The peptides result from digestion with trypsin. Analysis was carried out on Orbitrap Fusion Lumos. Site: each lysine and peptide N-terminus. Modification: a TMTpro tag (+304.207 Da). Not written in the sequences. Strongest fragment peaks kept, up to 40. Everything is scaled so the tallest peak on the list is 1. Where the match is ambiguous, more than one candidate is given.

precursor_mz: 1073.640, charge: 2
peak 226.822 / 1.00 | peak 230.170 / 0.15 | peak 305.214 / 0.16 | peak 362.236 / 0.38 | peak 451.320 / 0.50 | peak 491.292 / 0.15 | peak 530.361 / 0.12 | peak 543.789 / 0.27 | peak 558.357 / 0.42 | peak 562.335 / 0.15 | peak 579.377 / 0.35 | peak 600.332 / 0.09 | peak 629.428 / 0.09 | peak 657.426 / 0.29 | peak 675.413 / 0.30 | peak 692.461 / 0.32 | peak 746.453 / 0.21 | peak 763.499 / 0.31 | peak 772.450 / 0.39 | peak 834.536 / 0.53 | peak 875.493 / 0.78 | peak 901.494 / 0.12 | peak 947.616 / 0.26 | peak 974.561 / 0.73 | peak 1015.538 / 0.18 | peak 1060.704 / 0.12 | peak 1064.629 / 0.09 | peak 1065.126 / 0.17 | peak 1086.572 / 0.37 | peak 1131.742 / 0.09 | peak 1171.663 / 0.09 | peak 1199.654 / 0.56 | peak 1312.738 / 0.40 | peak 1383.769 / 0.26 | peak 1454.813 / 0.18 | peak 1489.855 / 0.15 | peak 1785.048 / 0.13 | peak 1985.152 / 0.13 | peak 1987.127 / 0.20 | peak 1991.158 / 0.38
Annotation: {"451.32": "y1 +K", "579.38": "y2 +Q", "692.46": "y3 +L", "763.50": "y4 +A", "834.54": "y5 +A", "947.62": "y6 +I", "1060.70": "y7 +L", "1131.74": "y8 +A", "1489.86": "y11 +DEN", "1785.05": "y14 +PVV", "362.24": "b1 +G", "558.36": "b3 +PV", "657.43": "b4 +V", "772.45": "b5 +D", "901.49": "b6 +E", "1015.54": "b7 +N", "1086.57": "b8 +A", "1199.65": "b9 +L", "1312.74": "b10 +I", "1383.77": "b11 +A", "1454.81": "b12 +A", "530.36": "a3", "629.43": "a4", "1171.66": "a9", "1064.63": "prec-H2O(2+)", "1065.13": "prec-NH3(2+)", "305.21": "whole tag"}
Suggested sequence: GPVVDENALIAALQK
Match probability: 99%
Share of listed intensity explained: 61%; Backbone bonds with an ion: 13 of 14; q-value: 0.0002; Observed mass: 2145.265 Da